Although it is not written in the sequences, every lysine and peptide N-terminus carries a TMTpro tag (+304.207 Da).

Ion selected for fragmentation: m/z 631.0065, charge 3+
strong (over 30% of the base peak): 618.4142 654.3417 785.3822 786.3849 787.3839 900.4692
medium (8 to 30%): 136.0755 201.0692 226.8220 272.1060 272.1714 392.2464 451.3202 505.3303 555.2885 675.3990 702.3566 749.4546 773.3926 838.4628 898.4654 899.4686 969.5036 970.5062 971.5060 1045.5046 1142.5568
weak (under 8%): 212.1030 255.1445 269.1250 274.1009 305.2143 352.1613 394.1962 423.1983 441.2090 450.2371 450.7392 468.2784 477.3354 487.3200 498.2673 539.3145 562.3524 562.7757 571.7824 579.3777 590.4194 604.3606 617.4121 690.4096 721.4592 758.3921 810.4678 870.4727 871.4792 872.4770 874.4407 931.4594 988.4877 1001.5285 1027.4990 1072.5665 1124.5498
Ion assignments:
212.10: int PGG
255.14: y2-NH3
269.13: int PGGG
272.17: y2
305.21: tag ion
392.25: b1
441.21: int PGGGTA
477.34: a2
487.32: b2-H2O
498.27: y4
505.33: b2
555.29: y5
562.78: y12-H2O++
571.78: y12++
590.42: a3
618.41: b3
702.36: y6
721.46: a4
749.45: b4
773.39: y7
874.44: y8
931.46: y9
988.49: y10
1027.50: y11-H2O
1045.50: y11
1124.55: y12-H2O
1142.56: y12
Rank 1: SILMPGGGTAFGPQ[Deamidated]PR, probability 0.98
Mods: deamidation on Q14; Elemental formula: C78[13C]7H136N20[15N]2O24S; Error: -0.9 ppm; Intensity explained: 33%; Backbone bonds with an ion: 13 of 15; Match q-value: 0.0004; Protein: Large ribosomal subunit protein uL4 (rplD, P61061); Residues: 80-95; Observed mass: 1889.998 Da

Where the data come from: Digestion enzyme: trypsin. Instrument for these spectra: Orbitrap Fusion Lumos.